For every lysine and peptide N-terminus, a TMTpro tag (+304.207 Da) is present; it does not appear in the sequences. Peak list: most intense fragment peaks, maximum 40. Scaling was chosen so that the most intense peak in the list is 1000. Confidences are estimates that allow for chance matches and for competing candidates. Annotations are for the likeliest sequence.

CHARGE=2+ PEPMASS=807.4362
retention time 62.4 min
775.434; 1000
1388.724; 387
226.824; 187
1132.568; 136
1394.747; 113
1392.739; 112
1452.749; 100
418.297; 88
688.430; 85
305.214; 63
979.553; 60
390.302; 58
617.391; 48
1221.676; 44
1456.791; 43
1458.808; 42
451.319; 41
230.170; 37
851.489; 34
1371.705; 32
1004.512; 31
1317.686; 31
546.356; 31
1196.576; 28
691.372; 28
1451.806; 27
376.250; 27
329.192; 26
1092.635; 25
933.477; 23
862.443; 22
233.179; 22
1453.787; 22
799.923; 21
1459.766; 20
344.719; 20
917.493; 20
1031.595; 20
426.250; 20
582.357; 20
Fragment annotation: [(305.214, "whole tag"), (329.192, "y3-64"), (390.302, "a1"), (418.297, "b1"), (546.356, "b3"), (617.391, "b4"), (688.430, "b5"), (775.434, "p-64^2"), (851.489, "b6"), (862.443, "y7-64"), (933.477, "y8-64"), (979.553, "b7"), (1004.512, "y9-64"), (1092.635, "b8"), (1132.568, "y11-64"), (1196.576, "y11"), (1221.676, "b9")]
Ranking: {"IGAAAYQLEAM[Oxidation]R": "very high"}
Calculated mass: 1612.8568 Da
Error: +0.7 ppm
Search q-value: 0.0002
Precursor neutral mass: 1612.858 Da
Order not shown by the fragments: G2-A3, A10-R12

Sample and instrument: Species of origin: Bdellovibrio bacteriovorus HD100. Recorded for this sample: strain: HD100 and K-12 MG1655; material: cell pellet; genotype: wild type; medium: Ca/HEPES buffer. Proteins were cut into peptides with trypsin. Spectra were acquired on Orbitrap Fusion Lumos.